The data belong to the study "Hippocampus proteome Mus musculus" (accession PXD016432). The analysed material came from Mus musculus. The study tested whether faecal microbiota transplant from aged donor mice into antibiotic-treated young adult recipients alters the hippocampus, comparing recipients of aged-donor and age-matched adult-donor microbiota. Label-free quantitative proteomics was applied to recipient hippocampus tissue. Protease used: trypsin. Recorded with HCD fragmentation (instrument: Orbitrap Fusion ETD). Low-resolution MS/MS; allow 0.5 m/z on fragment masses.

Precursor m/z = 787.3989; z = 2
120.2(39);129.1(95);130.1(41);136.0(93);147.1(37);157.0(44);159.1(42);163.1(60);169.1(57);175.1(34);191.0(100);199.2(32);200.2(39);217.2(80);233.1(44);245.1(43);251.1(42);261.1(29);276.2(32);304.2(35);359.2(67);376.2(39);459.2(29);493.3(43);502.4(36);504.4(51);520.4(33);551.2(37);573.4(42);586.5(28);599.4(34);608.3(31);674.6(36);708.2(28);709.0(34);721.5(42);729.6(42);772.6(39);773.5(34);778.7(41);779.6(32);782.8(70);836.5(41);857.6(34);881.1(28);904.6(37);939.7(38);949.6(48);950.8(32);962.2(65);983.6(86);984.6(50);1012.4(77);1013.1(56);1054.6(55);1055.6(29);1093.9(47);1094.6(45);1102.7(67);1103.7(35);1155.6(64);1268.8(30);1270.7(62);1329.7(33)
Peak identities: 147.1: y1 | 493.3: y4 | 608.3: y5 | 721.5: y6 | 836.5: y7 | 983.6: y8 | 1054.6: y9 | 1155.6: y10 | 1270.7: y11 | 191.0: b1 | 304.2: b2 | 520.4: b4 | 129.1: y1-H2O | 163.1: a1 | 276.2: a2 | 778.7: prec-H2O^2 | 120.2: imm F | 984.6: y8+i | 1055.6: y9+i
Match: [Carbamyl]-FLDTAFDLDAFKK
Posterior probability: 90%
Modified residues: carbamylation on the N-terminus; Formula: C74H108N16O22; Precursor mass error: +0.5 ppm; Share of listed intensity explained: 33%; Bond coverage: 10 of 12; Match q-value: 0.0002